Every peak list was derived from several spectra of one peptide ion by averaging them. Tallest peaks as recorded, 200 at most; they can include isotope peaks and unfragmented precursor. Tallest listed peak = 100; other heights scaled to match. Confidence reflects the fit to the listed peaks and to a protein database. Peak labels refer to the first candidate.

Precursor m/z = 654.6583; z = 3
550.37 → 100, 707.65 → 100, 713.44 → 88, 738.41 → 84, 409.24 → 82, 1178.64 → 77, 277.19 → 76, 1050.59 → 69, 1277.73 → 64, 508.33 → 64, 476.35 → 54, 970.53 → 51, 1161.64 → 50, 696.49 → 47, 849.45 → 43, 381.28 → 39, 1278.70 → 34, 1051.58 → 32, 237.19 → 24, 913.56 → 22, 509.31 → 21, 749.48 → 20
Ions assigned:
m/z 476.35: y4
m/z 738.41: y6 +FD
m/z 1050.59: y9 +ALQ
m/z 1178.64: y10 +Q
m/z 1277.73: y11 +V
m/z 707.65: y12++ +H
m/z 277.19: b2 +YL
m/z 849.45: y7-NH3
m/z 1051.58: y9 iso1
m/z 1278.70: y11 iso1
Likeliest peptide: YLAEAHVQALQFDEAEK (90%)
Chemical formula: C88H132N22O29; Intensity explained: 51%; Order not shown by the fragments: Y1-L2, A3-A5, A9-Q11, F12-D13, E14-K17

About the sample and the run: Species of origin: Zea mays. The data were collected using HCD fragmentation. Low-resolution MS/MS; allow 0.5 m/z on fragment masses.